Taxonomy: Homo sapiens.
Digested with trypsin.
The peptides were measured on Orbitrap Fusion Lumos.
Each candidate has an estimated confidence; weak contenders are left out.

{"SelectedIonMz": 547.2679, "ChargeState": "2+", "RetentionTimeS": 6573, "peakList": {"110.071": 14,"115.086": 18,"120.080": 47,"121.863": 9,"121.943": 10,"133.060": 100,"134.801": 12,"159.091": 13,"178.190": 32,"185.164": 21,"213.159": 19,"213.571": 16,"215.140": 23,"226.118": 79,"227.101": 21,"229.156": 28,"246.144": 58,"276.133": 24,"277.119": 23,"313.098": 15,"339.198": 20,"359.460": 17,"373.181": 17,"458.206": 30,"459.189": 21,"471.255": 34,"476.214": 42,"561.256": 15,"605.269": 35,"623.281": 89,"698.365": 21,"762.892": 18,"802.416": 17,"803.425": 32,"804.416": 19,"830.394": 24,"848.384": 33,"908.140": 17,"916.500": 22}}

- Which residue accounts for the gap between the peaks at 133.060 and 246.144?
  The two peaks differ by 113.084; this matches leucine or isoleucine (L/I), residue mass 113.084.

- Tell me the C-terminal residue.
  Residue: asparagine (N).

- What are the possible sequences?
  QAFEFPQIN
Est. probability: 0.98

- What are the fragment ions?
  imm F = 120.08, y(1) = 133.06, int. PQ = 226.12, y(2) = 246.14, int. FE = 277.12, b(4)-18 = 458.21, b(4)-17 = 459.19, y(4) = 471.26, b(4) = 476.21, b(5)-18 = 605.27, b(5) = 623.28, b(7) = 848.38

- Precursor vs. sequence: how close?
  The calculated m/z comes out at 547.2693, for an error of -2.5 ppm.

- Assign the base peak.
  m/z 133.060 is y(1): the last residue (N), charge 1+.